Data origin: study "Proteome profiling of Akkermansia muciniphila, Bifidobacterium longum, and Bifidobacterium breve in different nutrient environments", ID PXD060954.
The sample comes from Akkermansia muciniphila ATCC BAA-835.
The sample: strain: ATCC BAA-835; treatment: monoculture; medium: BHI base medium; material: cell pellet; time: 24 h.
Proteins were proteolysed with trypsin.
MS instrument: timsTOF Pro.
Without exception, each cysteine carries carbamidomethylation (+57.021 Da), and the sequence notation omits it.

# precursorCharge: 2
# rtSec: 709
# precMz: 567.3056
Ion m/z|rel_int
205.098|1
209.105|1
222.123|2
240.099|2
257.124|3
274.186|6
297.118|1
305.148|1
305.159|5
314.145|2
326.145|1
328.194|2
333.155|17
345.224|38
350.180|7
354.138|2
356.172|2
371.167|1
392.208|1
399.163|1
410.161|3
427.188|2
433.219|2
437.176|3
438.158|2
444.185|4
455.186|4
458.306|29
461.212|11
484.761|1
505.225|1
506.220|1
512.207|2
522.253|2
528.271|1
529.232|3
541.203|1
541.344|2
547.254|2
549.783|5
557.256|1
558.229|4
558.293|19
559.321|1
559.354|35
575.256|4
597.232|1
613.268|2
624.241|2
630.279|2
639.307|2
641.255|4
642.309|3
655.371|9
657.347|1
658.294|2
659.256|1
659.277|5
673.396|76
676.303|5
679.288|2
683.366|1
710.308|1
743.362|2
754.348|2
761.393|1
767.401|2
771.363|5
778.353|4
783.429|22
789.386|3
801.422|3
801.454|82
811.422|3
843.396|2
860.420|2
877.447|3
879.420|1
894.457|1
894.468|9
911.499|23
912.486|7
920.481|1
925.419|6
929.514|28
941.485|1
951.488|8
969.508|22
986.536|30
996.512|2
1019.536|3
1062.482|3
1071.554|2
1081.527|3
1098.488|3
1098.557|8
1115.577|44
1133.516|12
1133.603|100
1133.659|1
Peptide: FGQQNTIAVR
P(correct): 99%
Competing matches: -
Elemental formula: C49H80N16O15 | Monoisotopic mass: 1132.5989 Da | Share of listed intensity explained: 68% | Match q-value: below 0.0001 | Protein match: Glycoside hydrolase family 2 sugar binding (Amuc_0290, B2UMS6)
Assigned peaks: 1133.60 is parent, 801.45 is y7, 673.40 is y6, 345.22 is y3, 559.35 is y5, 986.54 is y9, 458.31 is y4, 929.51 is y8, 911.50 is y8-H2O, 969.51 is y9-NH3, 333.16 is b3, 461.21 is b4, 912.49 is y8-NH3, 274.19 is y2, 676.30 is b6, 305.16 is a3, 659.28 is b6-NH3, 575.26 is b5, 444.19 is b4-NH3, 558.23 is b5-NH3, 257.12 is internal QQ, 789.39 is b7, 314.15 is internal GQQ, 541.34 is y5-H2O, 843.40 is b8-NH3, 433.22 is a4, 328.19 is y3-NH3, 658.29 is b6-H2O, 860.42 is b8, 761.39 is a7, 371.17 is internal QQN, 941.49 is b9-H2O, 484.76 is y9-H2O^2, 205.10 is b2